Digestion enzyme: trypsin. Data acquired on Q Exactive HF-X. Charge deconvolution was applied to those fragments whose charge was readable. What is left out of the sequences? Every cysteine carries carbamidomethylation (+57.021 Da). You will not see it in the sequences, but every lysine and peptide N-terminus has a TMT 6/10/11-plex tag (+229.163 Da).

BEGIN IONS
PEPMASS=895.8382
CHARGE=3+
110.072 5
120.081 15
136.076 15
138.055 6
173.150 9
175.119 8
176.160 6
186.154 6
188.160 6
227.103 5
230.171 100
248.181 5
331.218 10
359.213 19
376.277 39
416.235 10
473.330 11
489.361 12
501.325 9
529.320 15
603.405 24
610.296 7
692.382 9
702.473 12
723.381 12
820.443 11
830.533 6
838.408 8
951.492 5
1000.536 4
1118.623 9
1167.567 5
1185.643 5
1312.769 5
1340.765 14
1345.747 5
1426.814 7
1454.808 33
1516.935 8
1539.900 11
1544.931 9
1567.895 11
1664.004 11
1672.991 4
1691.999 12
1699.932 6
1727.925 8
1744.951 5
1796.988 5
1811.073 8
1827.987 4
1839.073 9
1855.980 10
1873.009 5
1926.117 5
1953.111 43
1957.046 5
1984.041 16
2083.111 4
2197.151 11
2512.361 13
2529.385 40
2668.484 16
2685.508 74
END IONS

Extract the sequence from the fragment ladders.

The precursor has m/z 895.8382 and charge 3+, which gives a neutral mass of 2684.493 Da.

y ladder, read from the C-terminal end, beginning with water plus a proton (19.018):
y1 376.277: +357.259 = K(+229.16)
y2 489.361: +113.084 = L/I
y3 603.405: +114.044 = N
y4 702.473: +99.068 = V
y5 830.533: +128.060 = Q
y7 1118.623: +288.090 = a gap that fits C(+57.02) + Q (order open)
y9 1345.747: +227.124 = a gap that fits A + R, or L/I + N, or Q + V (order open)
Mass difference, last y ion to MH+: 1339.75 = residues left unassigned

Stepping through the b ions from the N-terminus, beginning from a proton (1.007):
b1 359.213: +358.206 = E with the terminal +229.16
b2 416.235: +57.022 = G
b3 529.320: +113.085 = L/I
b4 692.382: +163.062 = Y
b5 820.443: +128.061 = Q
b7 1340.765: +520.322 = a gap that fits K(+229.16) + Y (order open)
b8 1454.808: +114.043 = N
b9 1567.895: +113.087 = L/I
b10 1727.925: +160.030 = C(+57.02)
b11 1855.980: +128.055 = Q
b12 1984.041: +128.061 = Q
b13 2083.111: +99.070 = V
b14 2197.151: +114.040 = N
Taking water and the last b ion from MH+ leaves 470.34 = a gap that fits K(+229.16) + L/I (order open)

From these steps alone: EGLYQ(520.322 Da)NLCQQVNLK. Leu and Ile weigh the same, so both are written L.

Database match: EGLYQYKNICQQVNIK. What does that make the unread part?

Gap 520.322 -> YK(tmt) (520.321)
Calculated mass 2684.493 Da; observed 2684.493 Da.

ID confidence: 99%
Peak identities: imm Y = 136.076, cleaved tag = 230.171, a1+ = 331.218, b1+ = 359.213, y1+ = 376.277, b2+ = 416.235, y2+ = 489.361, a3+ = 501.325, b3+ = 529.320, y3+ = 603.405, b4+ = 692.382, y4+ = 702.473, b5+ = 820.443, y5+ = 830.533, y7+ = 1118.623, a7+ = 1312.769, b7+ = 1340.765, y9+ = 1345.747, a8+ = 1426.814, b8+ = 1454.808, a9+ = 1539.900, b9+ = 1567.895, a10+ = 1699.932, b10+ = 1727.925, a11+ = 1827.987, b11+ = 1855.980, b12+ = 1984.041, b13+ = 2083.111, b14+ = 2197.151, p+ = 2685.508